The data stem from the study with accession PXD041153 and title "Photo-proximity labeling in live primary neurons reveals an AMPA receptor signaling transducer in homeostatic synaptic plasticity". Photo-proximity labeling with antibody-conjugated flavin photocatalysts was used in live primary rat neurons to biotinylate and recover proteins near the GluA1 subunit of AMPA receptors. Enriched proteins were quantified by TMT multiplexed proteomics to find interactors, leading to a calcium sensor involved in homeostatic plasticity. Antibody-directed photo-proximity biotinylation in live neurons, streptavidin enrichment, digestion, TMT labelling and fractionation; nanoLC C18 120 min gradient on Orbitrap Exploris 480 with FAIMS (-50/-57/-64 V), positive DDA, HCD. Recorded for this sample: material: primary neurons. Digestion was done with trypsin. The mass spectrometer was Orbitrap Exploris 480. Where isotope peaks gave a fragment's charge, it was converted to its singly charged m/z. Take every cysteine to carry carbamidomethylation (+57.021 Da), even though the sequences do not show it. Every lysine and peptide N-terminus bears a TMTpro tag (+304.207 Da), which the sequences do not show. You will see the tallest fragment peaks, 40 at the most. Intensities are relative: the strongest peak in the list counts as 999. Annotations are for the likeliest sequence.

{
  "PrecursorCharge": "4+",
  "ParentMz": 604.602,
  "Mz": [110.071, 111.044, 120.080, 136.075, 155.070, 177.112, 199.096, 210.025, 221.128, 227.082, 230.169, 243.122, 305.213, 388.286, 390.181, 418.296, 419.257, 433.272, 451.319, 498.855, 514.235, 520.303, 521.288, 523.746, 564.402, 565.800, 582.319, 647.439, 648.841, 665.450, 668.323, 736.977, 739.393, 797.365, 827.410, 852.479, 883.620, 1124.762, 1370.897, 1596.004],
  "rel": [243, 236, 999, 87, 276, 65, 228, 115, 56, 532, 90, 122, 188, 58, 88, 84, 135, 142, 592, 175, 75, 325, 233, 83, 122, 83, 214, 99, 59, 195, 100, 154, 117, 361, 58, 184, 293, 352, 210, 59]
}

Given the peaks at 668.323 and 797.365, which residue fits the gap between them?
gap=129.042; residue=glutamate (E); residue mass=129.043

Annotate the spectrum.
451.319 (y1 +K); 883.620 (y2 +K); 498.855 (y3++ +L); 1124.762 (y4 +Q); 1370.897 (y6 +FV); 521.288 (b2 +TD); 668.323 (b3 +M(ox)); 797.365 (b4 +E); 120.080 (imm F); 305.213 (cleaved tag)

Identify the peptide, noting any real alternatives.
TDM(ox)EFTFVQLKK 99%

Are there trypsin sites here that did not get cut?
The count is 1, after K11.

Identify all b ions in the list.
b2, b3 and b4.

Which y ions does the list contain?
y1, y2, y3, y4 and y6.

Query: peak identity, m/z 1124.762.
Peak m/z 1124.762 -> y4: the last 4 residues (QLKK), charge 1+.